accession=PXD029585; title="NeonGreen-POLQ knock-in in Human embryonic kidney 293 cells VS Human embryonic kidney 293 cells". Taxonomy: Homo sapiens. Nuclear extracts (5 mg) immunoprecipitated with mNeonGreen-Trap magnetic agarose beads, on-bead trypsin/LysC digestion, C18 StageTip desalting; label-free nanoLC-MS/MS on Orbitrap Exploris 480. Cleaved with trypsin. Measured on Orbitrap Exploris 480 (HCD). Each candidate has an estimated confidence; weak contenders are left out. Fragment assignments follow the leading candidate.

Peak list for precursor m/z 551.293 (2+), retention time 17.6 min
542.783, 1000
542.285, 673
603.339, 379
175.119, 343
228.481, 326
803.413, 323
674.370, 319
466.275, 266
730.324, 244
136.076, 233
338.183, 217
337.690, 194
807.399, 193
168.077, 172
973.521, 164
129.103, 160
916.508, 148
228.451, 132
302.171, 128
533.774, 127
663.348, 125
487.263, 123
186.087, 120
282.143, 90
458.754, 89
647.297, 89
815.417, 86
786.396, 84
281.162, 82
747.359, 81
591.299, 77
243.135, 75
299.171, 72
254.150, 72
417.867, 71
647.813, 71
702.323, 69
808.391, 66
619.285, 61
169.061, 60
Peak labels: 136.076 = immonium Y, 168.077 = b2-H2O, 169.061 = b2-NH3, 175.119 = y1, 186.087 = b2, 243.135 = internal LE, 281.162 = b3-H2O, 282.143 = b3-NH3, 299.171 = b3, 302.171 = y4^2, 337.690 = y5^2, 338.183 = y2, 458.754 = y7^2, 466.275 = y3, 487.263 = y8^2, 542.285 = prec-H2O^2, 542.783 = prec-NH3^2, 603.339 = y4, 619.285 = b6-NH3, 674.370 = y5, 786.396 = y6-NH3, 803.413 = y6, 916.508 = y7, 973.521 = y8
Candidates:
1. QGLEAHKYR (prob. 99%)
Mods: none | Theoretical neutral mass: 1100.5727 Da | Intensity explained: 73% | From protein: Tricarboxylate transport protein, mitochondrial (SLC25A1, P53007) | Location: 249-257 | Taxon: Homo sapiens | Termini: one end was not made by the enzyme